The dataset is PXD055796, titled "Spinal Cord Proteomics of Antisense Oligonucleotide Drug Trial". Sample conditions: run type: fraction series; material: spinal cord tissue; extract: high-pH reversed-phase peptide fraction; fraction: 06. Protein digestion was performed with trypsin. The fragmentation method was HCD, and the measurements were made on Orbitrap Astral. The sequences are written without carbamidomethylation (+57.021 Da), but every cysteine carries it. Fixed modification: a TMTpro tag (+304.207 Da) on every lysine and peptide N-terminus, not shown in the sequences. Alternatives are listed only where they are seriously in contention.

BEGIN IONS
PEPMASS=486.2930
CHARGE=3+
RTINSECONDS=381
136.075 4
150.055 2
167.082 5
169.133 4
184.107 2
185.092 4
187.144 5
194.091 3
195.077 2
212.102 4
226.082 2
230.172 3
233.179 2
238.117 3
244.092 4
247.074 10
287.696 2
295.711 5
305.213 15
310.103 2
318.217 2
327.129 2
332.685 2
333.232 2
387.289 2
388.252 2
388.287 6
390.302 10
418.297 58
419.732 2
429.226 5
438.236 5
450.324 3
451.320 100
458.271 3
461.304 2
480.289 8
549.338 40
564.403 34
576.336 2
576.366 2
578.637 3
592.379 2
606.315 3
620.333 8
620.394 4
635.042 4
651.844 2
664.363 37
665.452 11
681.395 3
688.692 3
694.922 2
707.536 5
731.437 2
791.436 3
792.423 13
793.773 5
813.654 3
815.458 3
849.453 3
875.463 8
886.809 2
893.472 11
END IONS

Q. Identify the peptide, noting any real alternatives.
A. IMDQTLK
Conf.: confident

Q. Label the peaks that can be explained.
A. y1 = 451.320, b1 = 418.297, b2 = 549.338, b3 = 664.363, y2 = 564.403, tag ion = 305.213, b4 = 792.423, y3 = 665.452, b5 = 893.472, a1 = 390.302, internal MD = 247.074, b5-H2O = 875.463, parent-H2O 3+ = 480.289, internal DQ = 244.092, y4-H2O 2+ = 388.252, y3 2+ = 333.232

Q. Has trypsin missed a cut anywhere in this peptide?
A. No, none.

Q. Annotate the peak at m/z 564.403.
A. Ion y2 is the peak at m/z 564.403: the last 2 residues (LK), charge 1+.

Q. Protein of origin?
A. Isoform 3 of Tropomyosin alpha-1 chain (TPM1, P09493-3), residues 199 to 205; number of other genes with the same peptide: 1.